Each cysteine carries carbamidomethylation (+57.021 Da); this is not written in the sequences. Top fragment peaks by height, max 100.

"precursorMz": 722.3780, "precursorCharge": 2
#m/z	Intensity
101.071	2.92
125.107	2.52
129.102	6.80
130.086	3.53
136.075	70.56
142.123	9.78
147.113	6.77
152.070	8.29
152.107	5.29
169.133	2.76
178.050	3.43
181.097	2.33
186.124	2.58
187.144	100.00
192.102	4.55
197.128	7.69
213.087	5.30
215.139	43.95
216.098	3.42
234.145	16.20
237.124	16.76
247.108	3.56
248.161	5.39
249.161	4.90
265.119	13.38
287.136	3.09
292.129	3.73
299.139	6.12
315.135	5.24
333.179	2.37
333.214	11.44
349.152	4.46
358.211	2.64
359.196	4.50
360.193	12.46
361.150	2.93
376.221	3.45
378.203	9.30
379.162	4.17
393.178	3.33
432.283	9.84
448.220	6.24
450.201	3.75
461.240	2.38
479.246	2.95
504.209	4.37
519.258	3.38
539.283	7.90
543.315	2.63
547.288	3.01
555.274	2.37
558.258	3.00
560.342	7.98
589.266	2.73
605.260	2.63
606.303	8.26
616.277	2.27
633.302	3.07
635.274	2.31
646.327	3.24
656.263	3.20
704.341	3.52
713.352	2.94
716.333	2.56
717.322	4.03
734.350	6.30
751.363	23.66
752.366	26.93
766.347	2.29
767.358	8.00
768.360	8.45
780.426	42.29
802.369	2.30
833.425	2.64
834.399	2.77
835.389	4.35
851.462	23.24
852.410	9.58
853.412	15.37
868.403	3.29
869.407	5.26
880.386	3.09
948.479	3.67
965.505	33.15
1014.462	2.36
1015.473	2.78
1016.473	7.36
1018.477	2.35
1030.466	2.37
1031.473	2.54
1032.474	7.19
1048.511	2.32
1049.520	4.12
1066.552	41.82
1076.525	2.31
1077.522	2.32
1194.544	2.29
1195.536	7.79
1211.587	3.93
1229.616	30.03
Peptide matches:
#1 TLYTNAGYQVVSK - 99%
Modified residues: none
Elemental formula: C65H102N16O21
Calculated mass: 1442.7405 Da
Precursor error: +0.6 ppm
Explained intensity: 64%
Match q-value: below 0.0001
Protein: N-acetyltransferase domain-containing protein (KIW84_074705, A0A9D4ZYH3)
Residues: 241-253
Neutral mass: 1442.741 Da
Interpreted peaks: 187.144 -> a2 | 136.075 -> imm. Y | 215.139 -> b2 | 780.426 -> y7 | 1066.552 -> y10 | 965.505 -> y9 | 1229.616 -> y11 | 851.462 -> y8 | 237.124 -> int. YT-CO | 234.145 -> y2 | 265.119 -> int. YT | 360.193 -> b3-H2O | 333.214 -> y3 | 432.283 -> y4 | 378.203 -> b3 | 606.303 -> y11-H2O^2 | 560.342 -> y5 | 197.128 -> b2-H2O | 129.102 -> y1-H2O | 147.113 -> y1 | 448.220 -> int. GYQV | 349.152 -> int. GYQ | 379.162 -> int. YTN | 1049.520 -> y10-NH3 | 450.201 -> int. YTNA | 292.129 -> int. YQ | 948.479 -> y9-NH3 | 247.108 -> int. YT-H2O | 130.086 -> y1-NH3 | 216.098 -> int. TN | 287.136 -> int. TNA | 479.246 -> b4 | 361.150 -> int. YTN-H2O | 101.071 -> imm. Q | 543.315 -> y5-NH3 | 461.240 -> b4-H2O

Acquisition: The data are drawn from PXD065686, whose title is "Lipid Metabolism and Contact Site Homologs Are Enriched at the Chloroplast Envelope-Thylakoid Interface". Organism(s): Lathyrus oleraceus. Recorded for this sample: material: chloroplast membrane fraction; extract: sucrose gradient membrane fraction, in-gel tryptic digest. The peptides result from digestion with trypsin. MS used: Orbitrap Eclipse.